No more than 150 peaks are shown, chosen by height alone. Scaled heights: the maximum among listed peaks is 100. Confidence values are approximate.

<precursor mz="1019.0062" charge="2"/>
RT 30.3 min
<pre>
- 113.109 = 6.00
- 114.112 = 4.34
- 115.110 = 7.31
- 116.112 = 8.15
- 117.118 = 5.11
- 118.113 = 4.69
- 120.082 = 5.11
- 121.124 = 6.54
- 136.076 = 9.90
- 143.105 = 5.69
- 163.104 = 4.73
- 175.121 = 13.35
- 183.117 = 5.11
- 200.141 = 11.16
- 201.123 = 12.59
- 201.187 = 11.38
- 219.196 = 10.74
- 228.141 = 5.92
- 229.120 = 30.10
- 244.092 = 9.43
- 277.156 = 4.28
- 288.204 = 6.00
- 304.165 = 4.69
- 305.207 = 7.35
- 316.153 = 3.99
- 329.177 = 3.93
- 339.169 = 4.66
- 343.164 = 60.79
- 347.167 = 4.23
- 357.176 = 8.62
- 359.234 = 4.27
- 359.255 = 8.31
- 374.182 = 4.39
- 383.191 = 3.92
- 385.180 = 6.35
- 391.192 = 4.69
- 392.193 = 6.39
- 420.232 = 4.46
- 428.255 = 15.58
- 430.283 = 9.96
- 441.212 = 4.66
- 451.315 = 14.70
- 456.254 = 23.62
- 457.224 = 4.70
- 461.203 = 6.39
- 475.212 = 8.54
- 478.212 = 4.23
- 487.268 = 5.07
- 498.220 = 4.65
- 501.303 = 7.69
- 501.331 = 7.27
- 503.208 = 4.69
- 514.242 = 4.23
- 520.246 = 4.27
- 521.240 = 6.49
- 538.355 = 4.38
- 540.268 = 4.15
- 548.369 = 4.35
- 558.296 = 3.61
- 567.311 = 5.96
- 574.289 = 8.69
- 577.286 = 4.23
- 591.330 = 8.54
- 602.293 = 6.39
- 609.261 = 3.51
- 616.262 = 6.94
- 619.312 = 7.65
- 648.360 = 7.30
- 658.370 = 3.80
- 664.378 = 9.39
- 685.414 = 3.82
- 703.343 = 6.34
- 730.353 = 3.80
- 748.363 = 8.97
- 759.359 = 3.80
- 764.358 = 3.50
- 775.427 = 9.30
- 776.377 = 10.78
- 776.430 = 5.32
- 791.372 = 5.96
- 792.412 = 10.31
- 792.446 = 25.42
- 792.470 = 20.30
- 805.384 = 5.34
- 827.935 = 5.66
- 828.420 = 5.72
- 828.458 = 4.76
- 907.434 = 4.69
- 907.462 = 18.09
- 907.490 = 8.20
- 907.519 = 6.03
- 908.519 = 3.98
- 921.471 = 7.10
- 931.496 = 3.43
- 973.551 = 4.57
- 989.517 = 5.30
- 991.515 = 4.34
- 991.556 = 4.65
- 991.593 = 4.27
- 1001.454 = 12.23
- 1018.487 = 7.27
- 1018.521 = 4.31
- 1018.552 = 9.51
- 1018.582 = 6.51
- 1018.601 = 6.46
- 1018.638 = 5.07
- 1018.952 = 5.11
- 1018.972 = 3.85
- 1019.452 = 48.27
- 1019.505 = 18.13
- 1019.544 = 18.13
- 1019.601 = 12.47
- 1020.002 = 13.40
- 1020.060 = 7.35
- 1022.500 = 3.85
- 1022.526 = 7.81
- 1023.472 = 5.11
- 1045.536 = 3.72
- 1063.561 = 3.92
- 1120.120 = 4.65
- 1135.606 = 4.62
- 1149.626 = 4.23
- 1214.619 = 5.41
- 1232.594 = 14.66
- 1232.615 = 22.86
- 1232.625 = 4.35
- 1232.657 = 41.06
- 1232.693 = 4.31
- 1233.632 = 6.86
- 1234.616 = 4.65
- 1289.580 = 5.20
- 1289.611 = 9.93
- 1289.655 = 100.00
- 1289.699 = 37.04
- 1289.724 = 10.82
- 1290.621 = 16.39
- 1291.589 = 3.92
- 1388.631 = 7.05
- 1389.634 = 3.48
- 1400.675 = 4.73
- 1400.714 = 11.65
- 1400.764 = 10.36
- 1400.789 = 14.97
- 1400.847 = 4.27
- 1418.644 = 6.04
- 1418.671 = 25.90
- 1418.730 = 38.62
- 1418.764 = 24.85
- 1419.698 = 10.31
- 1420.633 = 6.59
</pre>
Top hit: VENLYEGPLDDQYAAAIR, secure
Modified residues: none | Elemental formula: C90H137N23O31 | Precursor error: +6.3 ppm | Intensity explained: 34% | Bonds covered: 14 of 17 | Neutral mass: 2035.998 Da
Identified fragments:
* 113.11 = tag reporter
* 114.11 = tag reporter
* 115.11 = tag reporter
* 116.11 = tag reporter
* 117.12 = tag reporter
* 118.11 = tag reporter
* 136.08 = imm. Y
* 175.12 = y1+
* 201.12 = a2+
* 229.12 = b2+
* 288.20 = y2+
* 339.17 = int ENL-H2O
* 343.16 = b3+
* 357.18 = int ENL
* 359.23 = y3+
* 383.19 = int GPLD
* 428.26 = a4+
* 430.28 = y4+
* 456.25 = b4+
* 520.25 = int ENLY
* 602.29 = b5-NH3+
* 619.31 = b5+
* 664.38 = y6+
* 730.35 = b6-H2O+
* 748.36 = b6+
* 775.43 = y7-NH3+
* 776.43 = y7-NH3+ isotope
* 791.37 = y14++
* 792.45 = y7+
* 805.38 = b7+
* 907.46 = y8+
* 1022.50 = y9+
* 1214.62 = y11-H2O+
* 1232.63 = y11+
* 1289.66 = y12+
* 1400.68 = y13-H2O+
* 1418.67 = y13+

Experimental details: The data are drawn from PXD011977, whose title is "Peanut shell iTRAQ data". Organism: Arachis hypogaea. The sample: run type: fraction series; material: shell; extract: high-pH reversed-phase peptide fraction; itraq channels: mixed treatment conditions. The protease used was trypsin. Tandem mass spectra were obtained on TripleTOF 5600.